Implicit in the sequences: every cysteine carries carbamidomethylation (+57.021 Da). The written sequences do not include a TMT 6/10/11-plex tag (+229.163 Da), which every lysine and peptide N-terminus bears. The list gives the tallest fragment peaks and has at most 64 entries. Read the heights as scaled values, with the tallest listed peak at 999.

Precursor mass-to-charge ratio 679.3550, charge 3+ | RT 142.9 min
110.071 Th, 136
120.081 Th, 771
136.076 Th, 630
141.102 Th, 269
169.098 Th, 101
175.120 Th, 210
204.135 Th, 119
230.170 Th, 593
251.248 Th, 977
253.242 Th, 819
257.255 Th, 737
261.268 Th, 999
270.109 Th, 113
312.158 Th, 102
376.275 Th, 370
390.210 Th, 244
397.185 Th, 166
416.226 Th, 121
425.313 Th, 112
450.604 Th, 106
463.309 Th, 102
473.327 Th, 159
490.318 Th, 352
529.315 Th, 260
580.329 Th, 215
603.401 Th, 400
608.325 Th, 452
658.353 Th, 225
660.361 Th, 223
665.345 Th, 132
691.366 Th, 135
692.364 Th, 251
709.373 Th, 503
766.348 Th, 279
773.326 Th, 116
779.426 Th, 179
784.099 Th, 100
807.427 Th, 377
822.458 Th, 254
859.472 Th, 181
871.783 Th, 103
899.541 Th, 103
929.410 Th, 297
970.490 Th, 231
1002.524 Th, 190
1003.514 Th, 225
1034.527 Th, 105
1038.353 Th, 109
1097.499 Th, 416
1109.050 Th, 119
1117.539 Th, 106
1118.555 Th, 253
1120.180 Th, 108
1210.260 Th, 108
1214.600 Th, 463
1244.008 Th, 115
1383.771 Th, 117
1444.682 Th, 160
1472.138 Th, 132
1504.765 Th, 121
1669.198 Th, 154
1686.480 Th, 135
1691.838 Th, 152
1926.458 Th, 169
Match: SQYTLPDGSSIELGPSR
Assignment confidence: almost certain
Modifications: only the fixed ones
Theoretical neutral mass: 2035.0425 Da
Explained intensity: 27%
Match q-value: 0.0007
Protein match: Centractin (MGAL_10B091562, A0A8B6FXI7)
Position in protein: 239-255
Residues the ladder does not order: S1-Y3, G8-I11, G14-S16
Interpreted peaks: 136.076 -> immonium Y; 175.120 -> y1; 230.170 -> cleaved tag; 270.109 -> internal PDG; 416.226 -> y4; 529.315 -> y5; 580.329 -> a3; 608.325 -> b3; 658.353 -> y6; 691.366 -> b4-18; 709.373 -> b4; 822.458 -> b5; 1002.524 -> y10; 1034.527 -> b7; 1117.539 -> y11; 1214.600 -> y12

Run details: Sample source (organism): Mytilus galloprovincialis. Sample conditions: run type: fraction series; material: gills; mixed conditions: control, solvent control (acetone) and TDCPP 10 µg/L at 7 and 28 days; extract: high pH reversed-phase peptide fraction; fraction: fraction 4. Peptides were produced with trypsin as the protease. Data acquired on LTQ Orbitrap Elite.